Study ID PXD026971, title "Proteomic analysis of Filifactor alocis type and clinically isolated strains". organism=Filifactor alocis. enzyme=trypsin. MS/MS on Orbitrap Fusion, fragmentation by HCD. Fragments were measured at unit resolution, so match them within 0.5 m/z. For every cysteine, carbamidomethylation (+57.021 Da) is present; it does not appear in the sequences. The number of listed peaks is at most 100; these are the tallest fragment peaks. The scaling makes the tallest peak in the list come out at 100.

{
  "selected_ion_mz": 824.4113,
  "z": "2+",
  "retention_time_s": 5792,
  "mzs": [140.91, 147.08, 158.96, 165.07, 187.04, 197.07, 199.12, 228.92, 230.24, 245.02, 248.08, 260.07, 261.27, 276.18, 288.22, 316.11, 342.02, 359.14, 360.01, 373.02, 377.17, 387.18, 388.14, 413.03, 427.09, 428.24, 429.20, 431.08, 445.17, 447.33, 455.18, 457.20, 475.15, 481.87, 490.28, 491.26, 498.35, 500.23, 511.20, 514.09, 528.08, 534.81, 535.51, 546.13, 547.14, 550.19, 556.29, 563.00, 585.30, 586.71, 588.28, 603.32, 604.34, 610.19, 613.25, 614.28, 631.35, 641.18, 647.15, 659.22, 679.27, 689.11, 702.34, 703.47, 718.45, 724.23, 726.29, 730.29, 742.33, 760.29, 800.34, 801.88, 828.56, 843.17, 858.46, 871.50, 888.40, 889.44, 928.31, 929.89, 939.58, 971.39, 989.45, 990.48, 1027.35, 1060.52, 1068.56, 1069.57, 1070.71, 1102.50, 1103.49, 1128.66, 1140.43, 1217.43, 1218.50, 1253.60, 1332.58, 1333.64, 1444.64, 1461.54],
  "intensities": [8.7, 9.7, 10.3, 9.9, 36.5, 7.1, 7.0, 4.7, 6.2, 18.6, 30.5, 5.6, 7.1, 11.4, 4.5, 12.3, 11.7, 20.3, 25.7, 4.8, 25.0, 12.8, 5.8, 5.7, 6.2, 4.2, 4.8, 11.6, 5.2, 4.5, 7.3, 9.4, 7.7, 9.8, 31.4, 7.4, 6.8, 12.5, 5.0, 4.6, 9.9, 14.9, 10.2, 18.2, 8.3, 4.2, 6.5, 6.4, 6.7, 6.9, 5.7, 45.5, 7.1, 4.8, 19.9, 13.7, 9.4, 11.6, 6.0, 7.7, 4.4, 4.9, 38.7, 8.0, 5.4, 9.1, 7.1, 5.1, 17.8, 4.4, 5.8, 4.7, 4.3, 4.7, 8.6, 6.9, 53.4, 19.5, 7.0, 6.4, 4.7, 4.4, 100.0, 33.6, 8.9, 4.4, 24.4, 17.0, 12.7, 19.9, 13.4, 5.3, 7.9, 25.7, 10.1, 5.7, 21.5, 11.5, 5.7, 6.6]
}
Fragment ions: y8 989.45, y7 888.40, y5 603.32, y6 702.34, b2 187.04, y8 isotope 990.48, y4 490.28, y2 248.08, y3-NH3 360.01, y3 377.17, y11 1332.58, y3-H2O 359.14, y9 1102.50, y7 isotope 889.44, b5 546.13, y9 isotope 1103.49, b3 316.11, b6-H2O 641.18, b4 431.08, y11 isotope 1333.64, b5-H2O 528.08, y1 147.08, b9-H2O 1027.35, b5 isotope 547.14, y6 isotope 703.47, b10-H2O 1140.43, b6 659.22, y4 isotope 491.26, y5 isotope 604.34, b8-H2O 928.31, y7-NH3 871.50, y5-H2O 585.30, b11-H2O 1253.60, b4-H2O 413.03, y12-NH3 1444.64, b7 760.29, y8-H2O 971.39
Interpretation: ADEDDLTWVLLETK (confidence 99%)
Monoisotopic mass: 1646.8039 Da
Precursor error: +2.5 ppm
Explained intensity: 57%
Bonds covered: 12 of 13
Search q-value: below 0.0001
Species: Filifactor alocis
Precursor neutral mass: 1646.808 Da